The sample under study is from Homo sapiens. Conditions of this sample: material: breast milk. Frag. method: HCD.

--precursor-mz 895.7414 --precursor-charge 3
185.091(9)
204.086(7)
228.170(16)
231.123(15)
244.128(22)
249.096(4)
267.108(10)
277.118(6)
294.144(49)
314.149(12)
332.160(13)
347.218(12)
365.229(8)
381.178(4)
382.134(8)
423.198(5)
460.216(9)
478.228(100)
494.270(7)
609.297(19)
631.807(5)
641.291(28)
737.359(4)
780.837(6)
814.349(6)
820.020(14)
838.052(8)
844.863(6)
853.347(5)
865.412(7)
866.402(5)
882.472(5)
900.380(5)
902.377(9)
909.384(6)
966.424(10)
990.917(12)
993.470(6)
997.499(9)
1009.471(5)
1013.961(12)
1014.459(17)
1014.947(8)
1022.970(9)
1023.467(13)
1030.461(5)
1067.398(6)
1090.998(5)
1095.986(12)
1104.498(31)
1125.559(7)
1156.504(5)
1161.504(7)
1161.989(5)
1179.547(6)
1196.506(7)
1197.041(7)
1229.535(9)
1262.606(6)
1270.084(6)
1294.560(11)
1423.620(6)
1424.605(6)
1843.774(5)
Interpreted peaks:
- y(2), 294.144
- y(3), 381.178
- y(4), 478.228
- y(5), 641.291
- y(7), 882.472
- y(8), 997.499
- y(9), 1125.559
- y(10), 1262.606
- y(10)^2+, 631.807
- y(20)^2+, 1229.535
- y(20)^3+, 820.020
- b(2), 228.170
- b(3), 365.229
- b(4), 494.270
- b(5), 609.297
- b(6), 737.359
- b(7), 865.412
- b(8), 993.470
- b(10), 1179.547
- b(11), 1294.560
- b(12), 1423.620
- b(13)^2+, 780.837
- b(14)^2+, 844.863
- b(15)^2+, 902.377
- b(16)^2+, 966.424
- b(17)^2+, 1022.970
- b(18)^2+, 1104.498
- b(21)^2+, 1270.084
- y(2)-17, 277.118
- y(4)-18, 460.216
- y(17)-17^2+, 1030.461
- b(3)-18, 347.218
- b(17)-18^2+, 1013.961
- b(17)-17^2+, 1014.459
- b(18)-17^2+, 1095.986
- int(PS), 185.091
- int(DK), 244.128
- int(HE-18), 249.096
- int(HE), 267.108
- int(PSF-18), 314.149
- int(PSF), 332.160
- int(HED), 382.134
- b(17)^2+ isotope, 1023.467
Suggested sequence: VKHEDQQQGEDEHQDKIYPSFQ, 0.99
Theoretical neutral mass: 2684.2103 Da
Precursor error: -2.9 ppm
Explained intensity: 81%
Protein: Beta-casein (CSN2, P05814)
Organism: Homo sapiens
Residues the ladder does not order: V1-K2, G9-E10